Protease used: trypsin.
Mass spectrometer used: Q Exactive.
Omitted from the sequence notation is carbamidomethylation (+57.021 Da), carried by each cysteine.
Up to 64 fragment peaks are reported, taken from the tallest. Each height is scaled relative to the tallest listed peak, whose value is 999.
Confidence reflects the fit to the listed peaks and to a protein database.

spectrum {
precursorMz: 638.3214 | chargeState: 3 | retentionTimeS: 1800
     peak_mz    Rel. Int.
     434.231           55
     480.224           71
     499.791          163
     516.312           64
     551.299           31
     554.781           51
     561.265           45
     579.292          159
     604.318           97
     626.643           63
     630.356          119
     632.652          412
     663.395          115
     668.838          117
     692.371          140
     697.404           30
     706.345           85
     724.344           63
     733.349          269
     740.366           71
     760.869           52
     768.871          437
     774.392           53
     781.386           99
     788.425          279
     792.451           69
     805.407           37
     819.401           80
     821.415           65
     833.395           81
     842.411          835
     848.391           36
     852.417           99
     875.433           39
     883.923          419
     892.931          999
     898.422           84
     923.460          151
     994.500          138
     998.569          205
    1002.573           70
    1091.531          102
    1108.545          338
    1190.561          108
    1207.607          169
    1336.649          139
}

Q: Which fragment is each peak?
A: y4 = 434.231 | y7 +FRD = 852.417 | y8 +A = 923.460 | y9 +A = 994.500 | y10 +N = 1108.545 | y10++ = 554.781 | y11 +V = 1207.607 | y11++ = 604.318 | y12 +E = 1336.649 | y12++ = 668.838 | y13++ +E = 733.349 | y14++ +A = 768.871 | y15++ +F = 842.411 | y16++ +T = 892.931 | b6 = 706.345 | b7 +V = 805.407 | b13++ = 740.366 | b15++ +SA = 819.401 | b16++ +E = 883.923 | y10-NH3 = 1091.531 | y13-H2O++ = 724.344 | y15-H2O++ = 833.395 | prec-NH3+++ = 632.652

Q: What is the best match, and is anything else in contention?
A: {"KTFAEEVNAAFRDSAEK": "99%"}